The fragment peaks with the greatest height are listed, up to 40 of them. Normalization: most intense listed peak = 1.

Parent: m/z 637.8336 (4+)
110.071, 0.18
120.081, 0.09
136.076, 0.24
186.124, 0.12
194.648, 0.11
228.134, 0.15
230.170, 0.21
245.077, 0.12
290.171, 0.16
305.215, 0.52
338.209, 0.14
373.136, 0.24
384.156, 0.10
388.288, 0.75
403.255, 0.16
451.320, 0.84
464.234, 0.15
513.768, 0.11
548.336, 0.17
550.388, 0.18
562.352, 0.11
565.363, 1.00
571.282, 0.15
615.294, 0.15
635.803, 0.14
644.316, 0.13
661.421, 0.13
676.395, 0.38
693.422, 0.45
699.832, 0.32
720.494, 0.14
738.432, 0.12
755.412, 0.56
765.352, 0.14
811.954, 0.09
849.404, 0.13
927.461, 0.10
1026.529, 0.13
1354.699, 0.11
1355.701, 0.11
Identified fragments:
  228.134 int. LN
  245.077 int. DE
  305.215 tag ion
  373.136 int. DEQ
  451.320 y1
  464.234 b5(2+)
  513.768 b6(2+)
  548.336 y2-NH3
  562.352 int. K[+304.2071]E
  565.363 y2
  571.282 b7(2+)
  635.803 b8(2+)
  661.421 int. K[+304.2071]EV
  676.395 y3-NH3
  693.422 y3
  699.832 b9(2+)
  765.352 b10(2+)
  927.461 b5
  1026.529 b6
What it could be: {"M[+15.9949]SMK[+304.2071]EVDEQMLNVQNK[+304.2071]": "60%", "MSM[+15.9949]K[+304.2071]EVDEQMLNVQNK[+304.2071]": "40%"}

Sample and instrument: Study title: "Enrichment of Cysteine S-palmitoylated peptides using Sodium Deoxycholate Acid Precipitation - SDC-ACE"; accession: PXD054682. The study's record names Acyrthosiphon pisum and Mus musculus. Sample details: material: tissue membrane protein fraction (pooled TMT mix of six tissues); tmt channels: kidney, heart, brain, liver, brown adipose tissue, white adipose tissue (2 replicates each), tissue mixture; extract: SDC-ACE enriched de-palmitoylated peptides; method: TMTpro labelling, high pH RP fractionation, Orbitrap Exploris 480, HCD; fraction: high pH fraction 04. Digestion enzyme: trypsin. Peptides were fragmented with HCD.